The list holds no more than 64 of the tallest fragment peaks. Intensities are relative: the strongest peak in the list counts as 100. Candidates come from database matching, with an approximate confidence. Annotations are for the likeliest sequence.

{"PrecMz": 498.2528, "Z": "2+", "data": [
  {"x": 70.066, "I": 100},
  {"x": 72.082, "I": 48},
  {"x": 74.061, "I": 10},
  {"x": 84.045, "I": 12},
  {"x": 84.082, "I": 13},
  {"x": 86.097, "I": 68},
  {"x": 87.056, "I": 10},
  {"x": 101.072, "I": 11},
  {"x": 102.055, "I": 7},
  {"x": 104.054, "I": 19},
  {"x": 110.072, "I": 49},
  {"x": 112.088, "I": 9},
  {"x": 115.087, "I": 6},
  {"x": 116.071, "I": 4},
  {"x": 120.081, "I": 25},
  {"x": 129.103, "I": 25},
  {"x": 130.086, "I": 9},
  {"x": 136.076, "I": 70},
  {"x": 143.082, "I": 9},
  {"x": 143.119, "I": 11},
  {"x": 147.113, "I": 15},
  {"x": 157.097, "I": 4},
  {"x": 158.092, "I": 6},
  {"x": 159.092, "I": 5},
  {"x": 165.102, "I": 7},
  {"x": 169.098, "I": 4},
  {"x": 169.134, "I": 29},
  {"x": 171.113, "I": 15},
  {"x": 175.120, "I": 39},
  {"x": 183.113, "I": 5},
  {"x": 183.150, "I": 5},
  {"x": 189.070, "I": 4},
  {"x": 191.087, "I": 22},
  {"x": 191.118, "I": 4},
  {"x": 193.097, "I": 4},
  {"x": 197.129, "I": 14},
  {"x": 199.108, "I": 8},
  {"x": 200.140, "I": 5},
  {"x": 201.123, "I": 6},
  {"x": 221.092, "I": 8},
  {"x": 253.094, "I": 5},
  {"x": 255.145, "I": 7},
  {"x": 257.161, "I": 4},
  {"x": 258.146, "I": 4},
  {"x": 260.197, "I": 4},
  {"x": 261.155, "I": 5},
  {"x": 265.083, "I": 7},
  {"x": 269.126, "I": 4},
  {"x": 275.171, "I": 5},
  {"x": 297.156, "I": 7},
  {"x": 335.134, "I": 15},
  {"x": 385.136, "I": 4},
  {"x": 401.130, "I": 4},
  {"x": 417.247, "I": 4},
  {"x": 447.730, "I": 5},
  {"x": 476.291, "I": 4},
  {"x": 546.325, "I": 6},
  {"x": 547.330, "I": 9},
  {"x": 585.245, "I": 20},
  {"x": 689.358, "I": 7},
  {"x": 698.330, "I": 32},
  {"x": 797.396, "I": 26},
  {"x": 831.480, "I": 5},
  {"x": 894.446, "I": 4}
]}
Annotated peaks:
| m/z | ion |
|---|---|
| 70.066 | imm. P |
| 136.076 | imm. Y |
| 86.097 | imm. L/I |
| 72.082 | imm. V |
| 175.120 | y_1 |
| 698.330 | y_5 |
| 169.134 | internal-PV-28 |
| 797.396 | y_6 |
| 585.245 | y_4 |
| 171.113 | a_2 |
| 197.129 | internal-PV |
| 74.061 | a_1 |
| 112.088 | imm. R-17 |
| 199.108 | b_2 |
| 201.123 | internal-LS |
| 158.092 | y_1-17 |
| 183.113 | internal-LS-18 |
| 447.730 | y_7(2+) |
| 894.446 | y_7 |
Sequences that fit:
#1 TPVLSC[Carbamidomethyl]YR, probability 98%
Formula: C43H70N12O13S
Precursor error: +0.4 ppm
Share of listed intensity explained: 56%
Bonds covered: 5 of 7
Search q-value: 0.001
Protein's organism: Streptomyces rimosus
Observed mass: 994.491 Da

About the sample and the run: Species sampled: Streptomyces rimosus subsp. rimosus. Multi-omics comparison of wild-type Streptomyces rimosus with a classical-mutagenesis oxytetracycline hyperproducer, and a derivative in which the oxytetracycline cluster was deleted, grown in mannitol minimal medium. Label-free proteomes were taken during the oxytetracycline production phase (24 h) in biological triplicates. The runs here are MaxQuant peak-list partitions that each contain spectra from all samples. The proteins were cleaved with trypsin. Note that the instrument was Q Exactive HF. Processing: isotope clusters collapsed and converted to charge 1; other peaks left as measured.